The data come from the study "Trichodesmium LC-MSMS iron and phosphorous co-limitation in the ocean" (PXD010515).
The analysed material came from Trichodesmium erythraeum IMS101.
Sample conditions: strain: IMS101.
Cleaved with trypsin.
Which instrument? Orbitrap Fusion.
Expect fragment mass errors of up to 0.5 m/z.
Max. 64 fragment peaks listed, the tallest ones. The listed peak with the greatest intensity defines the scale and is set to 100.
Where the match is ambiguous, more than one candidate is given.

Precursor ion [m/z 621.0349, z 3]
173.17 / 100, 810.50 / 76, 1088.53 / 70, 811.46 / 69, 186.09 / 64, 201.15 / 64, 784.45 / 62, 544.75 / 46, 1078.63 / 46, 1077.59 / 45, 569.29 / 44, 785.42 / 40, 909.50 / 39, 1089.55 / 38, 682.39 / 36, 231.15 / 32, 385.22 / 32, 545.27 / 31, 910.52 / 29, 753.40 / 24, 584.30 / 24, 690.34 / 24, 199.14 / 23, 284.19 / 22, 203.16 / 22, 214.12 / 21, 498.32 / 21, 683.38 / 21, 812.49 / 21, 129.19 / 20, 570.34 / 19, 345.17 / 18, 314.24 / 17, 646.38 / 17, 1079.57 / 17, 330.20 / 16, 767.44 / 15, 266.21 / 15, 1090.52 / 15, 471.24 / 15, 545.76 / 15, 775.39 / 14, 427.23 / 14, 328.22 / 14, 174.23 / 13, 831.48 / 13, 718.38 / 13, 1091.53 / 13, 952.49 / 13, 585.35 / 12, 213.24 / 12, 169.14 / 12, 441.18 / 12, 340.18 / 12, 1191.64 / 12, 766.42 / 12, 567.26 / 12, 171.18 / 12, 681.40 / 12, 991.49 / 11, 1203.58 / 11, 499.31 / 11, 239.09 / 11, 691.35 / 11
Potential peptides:
#1 TVILDKNPAVGALAITHK 99%
Mods: none | Formula: C84H145N23O24 | Calculated monoisotopic mass: 1860.0833 Da | Mass error: -0.2 ppm | Share of listed intensity explained: 47% | Backbone bonds with an ion: 13 of 17 | Protein: Thioredoxin-disulfide reductase (Tery_1699, Q114W0) | Position in protein: 31-48 | Organism: Trichodesmium erythraeum | Precursor neutral mass: 1860.083 Da | Stretches of unproven order: T1-V2, D5-K6, P8-A9, H17-K18
Fragment matches: a2 = 173.17 | y8 = 810.50 | b2 = 201.15 | b7 = 784.45 | y11 = 1077.59 | y5 = 569.29 | b7 isotope = 785.42 | y9 = 909.50 | y6 = 682.39 | y3 = 385.22 | y9 isotope = 910.52 | y7 = 753.40 | y2 = 284.19 | y4 = 498.32 | y5 isotope = 570.34 | b3 = 314.24 | b7-NH3 = 767.44 | y2-H2O = 266.21 | b4 = 427.23 | y16++ = 831.48 | y14++ = 718.38 | b9 = 952.49 | y12 = 1191.64 | b7-H2O = 766.42